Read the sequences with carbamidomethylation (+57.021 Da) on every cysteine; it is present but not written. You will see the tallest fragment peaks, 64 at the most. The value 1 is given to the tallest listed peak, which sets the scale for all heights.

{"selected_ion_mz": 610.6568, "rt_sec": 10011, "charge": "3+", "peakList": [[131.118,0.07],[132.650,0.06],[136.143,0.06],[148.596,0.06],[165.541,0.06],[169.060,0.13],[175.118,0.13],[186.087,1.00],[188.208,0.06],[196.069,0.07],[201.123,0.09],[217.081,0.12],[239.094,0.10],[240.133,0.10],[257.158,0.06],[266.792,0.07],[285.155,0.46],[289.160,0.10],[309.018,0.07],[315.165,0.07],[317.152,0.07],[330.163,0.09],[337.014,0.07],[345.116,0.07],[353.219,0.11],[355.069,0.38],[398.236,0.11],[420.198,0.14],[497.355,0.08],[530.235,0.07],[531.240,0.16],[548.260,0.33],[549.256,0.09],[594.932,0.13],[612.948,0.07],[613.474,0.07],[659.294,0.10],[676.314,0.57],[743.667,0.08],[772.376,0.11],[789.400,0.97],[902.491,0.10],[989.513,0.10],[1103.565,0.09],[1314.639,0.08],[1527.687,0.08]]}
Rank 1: ANVISELNSILQQMNR
Confidence in the match: 99%
Elemental formula: C76H132N24O26S | Calculated mass: 1828.9465 Da | Cleavages seen: 12 of 15 | Source protein: SH3 and multiple ankyrin repeat domains protein 2 (Shank2, Q80Z38) | Residues: 1246-1261 | Observed mass: 1828.949 Da | Stretches of unproven order: A1-N2, S5-L7
Explained peaks:
| m/z | ion |
|---|---|
| 169.060 | b(2)-NH3 |
| 175.118 | y(1) |
| 186.087 | b(2) |
| 201.123 | internal-IS |
| 217.081 | internal-SE |
| 257.158 | a(3) |
| 285.155 | b(3) |
| 289.160 | y(2) |
| 315.165 | internal-LNS |
| 330.163 | internal-ISE |
| 398.236 | b(4) |
| 420.198 | y(3) |
| 531.240 | y(4)-NH3 |
| 548.260 | y(4) |
| 659.294 | y(5)-NH3 |
| 676.314 | y(5) |
| 772.376 | y(6)-NH3 |
| 789.400 | y(6) |
| 902.491 | y(7) |
| 989.513 | y(8) |
| 1103.565 | y(9) |

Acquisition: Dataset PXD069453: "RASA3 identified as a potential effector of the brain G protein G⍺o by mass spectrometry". Sample from Mus musculus. Conditions of this sample: material: whole brain lysate immunoprecipitate; treatment: anti-Gαo IP, GDP; dose: 100 µM nucleotide; extract: gel plug in-gel tryptic digest. Digestion protease: trypsin. Mass spectrometer Q Exactive Plus, fragmentation HCD.